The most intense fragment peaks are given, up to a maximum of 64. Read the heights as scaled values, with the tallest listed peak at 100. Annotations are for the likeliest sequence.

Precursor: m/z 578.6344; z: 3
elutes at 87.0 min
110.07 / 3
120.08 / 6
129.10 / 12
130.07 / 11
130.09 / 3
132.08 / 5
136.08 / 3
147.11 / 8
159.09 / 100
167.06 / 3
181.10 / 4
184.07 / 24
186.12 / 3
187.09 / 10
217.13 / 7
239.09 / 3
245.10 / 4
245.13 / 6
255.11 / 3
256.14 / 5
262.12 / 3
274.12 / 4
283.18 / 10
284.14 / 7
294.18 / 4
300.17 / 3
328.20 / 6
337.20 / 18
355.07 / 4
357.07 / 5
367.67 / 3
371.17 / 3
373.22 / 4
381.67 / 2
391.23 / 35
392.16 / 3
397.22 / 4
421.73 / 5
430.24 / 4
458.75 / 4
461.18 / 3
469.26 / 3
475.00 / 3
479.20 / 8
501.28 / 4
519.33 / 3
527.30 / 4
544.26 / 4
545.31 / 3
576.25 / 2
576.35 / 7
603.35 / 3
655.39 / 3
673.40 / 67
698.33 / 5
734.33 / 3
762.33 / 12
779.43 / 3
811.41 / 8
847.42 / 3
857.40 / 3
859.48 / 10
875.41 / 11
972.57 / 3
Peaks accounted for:
147.11 → y1 +K
294.18 → y2 +F
391.23 → y3 +P
519.33 → y4 +K
576.35 → y5 +G
673.40 → y6 +P
337.20 → y6²⁺
859.48 → y7 +W
430.24 → y7²⁺
972.57 → y8 +L
245.10 → b2 +M[Oxidation]P
392.16 → b3 +F
479.20 → b4 +S
576.25 → b5 +P
762.33 → b6 +W
875.41 → b7 +L
129.10 → y1-H2O
130.09 → y1-NH3
373.22 → y3-H2O
421.73 → y7-NH3²⁺
181.10 → b2-CH4SO
461.18 → b4-H2O
698.33 → b6-CH4SO
811.41 → b7-CH4SO
857.40 → b7-H2O
734.33 → a6
847.42 → a7
186.12 → int(GK)
217.13 → int(PF-CO)
245.13 → int(PF)
256.14 → int(PW-CO)
283.18 → int(PGK)
284.14 → int(PW)
300.17 → int(WL)
371.17 → int(SPW)
397.22 → int(PWL)
469.26 → int(WPGK)
527.30 → int(PGKPF)
120.08 → F immonium
159.09 → W immonium
Call: M[Oxidation]PFSPWLWPGKPFK, 99%
Chemical formula: C88H120N18O17S; Mass error: +0.8 ppm; Intensity explained: 78%; Bond coverage: 12 of 13; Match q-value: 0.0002; Organism: Phaffia rhodozyma; Neutral mass: 1732.881 Da

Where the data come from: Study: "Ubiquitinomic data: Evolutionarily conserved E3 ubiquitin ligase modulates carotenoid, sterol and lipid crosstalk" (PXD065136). Sample origin: Phaffia rhodozyma. Sample details: strain: CBS 6938; genotype: wild type; material: cells; time: 12 h culture; extract: K-ε-GG ubiquitin remnant peptide enrichment. The digest was prepared with trypsin. Acquisition: HCD on Q Exactive HF-X.